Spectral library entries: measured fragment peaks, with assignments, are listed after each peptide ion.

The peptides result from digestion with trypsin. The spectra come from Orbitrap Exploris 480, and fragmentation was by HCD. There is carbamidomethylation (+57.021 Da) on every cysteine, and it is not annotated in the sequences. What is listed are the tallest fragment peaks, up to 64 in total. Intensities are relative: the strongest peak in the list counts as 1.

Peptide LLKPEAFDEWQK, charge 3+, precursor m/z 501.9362
102.055 / 0.166 "Imm-E"
120.081 / 1.000 "Imm-F"
129.102 / 0.702 "y1-18"
136.075 / 0.078
143.118 / 0.221
147.113 / 0.169 "y1"
157.134 / 0.112
159.092 / 0.138 "Imm-W"
171.076 / 0.071
171.112 / 0.136
173.129 / 0.138
175.119 / 0.079
183.150 / 0.068
185.129 / 0.076
185.164 / 0.602
189.123 / 0.104
197.129 / 0.082
199.071 / 0.077
199.180 / 0.257 "a2"
201.123 / 0.097
213.159 / 0.225
214.154 / 0.141
219.149 / 0.333
227.175 / 0.077 "b2"
247.144 / 0.091
272.172 / 0.088
273.134 / 0.070
301.130 / 0.141
315.203 / 0.195
335.698 / 0.079
361.197 / 0.239
378.217 / 0.182
414.233 / 0.206
441.292 / 0.081
444.281 / 0.149
461.252 / 0.099 "y3"
469.288 / 0.445
486.303 / 0.199
563.284 / 0.076
573.332 / 0.184
575.261 / 0.080 "y9^2"
577.271 / 0.172
590.295 / 0.087 "y4"
616.398 / 0.083
652.401 / 0.206 "b6"
670.391 / 0.211
689.353 / 0.083
690.361 / 0.096
696.342 / 0.109
701.398 / 0.069
705.316 / 0.267 "y5"
714.415 / 0.282
718.396 / 0.087
719.383 / 0.079
733.391 / 0.203
755.428 / 0.354
761.397 / 0.227
785.443 / 0.091
789.435 / 0.547
825.386 / 0.110
834.373 / 0.120 "y6-18"
852.393 / 0.079 "y6"
923.433 / 0.071 "y7"
1149.521 / 0.193 "y9"
Posterior probability: 90%

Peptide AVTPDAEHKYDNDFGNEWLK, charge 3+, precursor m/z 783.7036
110.071 / 0.059 "Imm-H"
129.102 / 0.102 "y1-18"
130.065 / 0.080
130.086 / 0.060 "y1-17"
143.118 / 0.973 "a2"
147.113 / 0.180 "y1"
159.092 / 0.272 "Imm-W"
171.113 / 1.000 "b2"
175.119 / 0.062
201.123 / 0.056 "int VT"
213.087 / 0.075 "int PD"
226.154 / 0.043
227.138 / 0.088
260.196 / 0.087 "y2"
272.160 / 0.280 "b3"
284.124 / 0.051 "int PDA"
310.139 / 0.095
376.223 / 0.152
446.276 / 0.112 "y3"
447.292 / 0.051
475.291 / 0.117
550.221 / 0.086 "int PDAEH"
669.444 / 0.052
678.320 / 0.088 "int PDAEHK"
689.329 / 0.072
693.312 / 0.112 "y17^3"
693.646 / 0.201 "y17^3 M+1"
726.996 / 0.081 "y18^3"
727.330 / 0.144 "y18^3 M+1"
746.382 / 0.167 "y6"
779.374 / 0.057
816.828 / 0.044
817.312 / 0.049
817.828 / 0.046
818.361 / 0.133
833.385 / 0.081 "y13^2"
833.886 / 0.104 "y13^2 M+1"
867.854 / 0.048
893.449 / 0.190 "y7"
909.869 / 0.045
933.427 / 0.151 "y15^2"
949.388 / 0.068
950.405 / 0.062
951.435 / 0.051
956.399 / 0.054
966.410 / 0.072
990.941 / 0.104 "y16^2"
991.438 / 0.149 "y16^2 M+1"
1008.475 / 0.062 "y8"
1030.956 / 0.074 "y17-17^2"
1039.470 / 0.530 "y17^2"
1039.966 / 0.810 "y17^2 M+1"
1041.442 / 0.045
1081.487 / 0.051
1089.998 / 0.198 "y18^2"
1090.491 / 0.359 "y18^2 M+1"
1122.520 / 0.093 "y9"
1185.473 / 0.051
1198.513 / 0.043
1237.552 / 0.096 "y10"
1400.611 / 0.130 "y11"
1401.607 / 0.133 "y11 M+1"
1528.707 / 0.046 "y12"
1529.709 / 0.052 "y12 M+1"
Posterior probability: 90%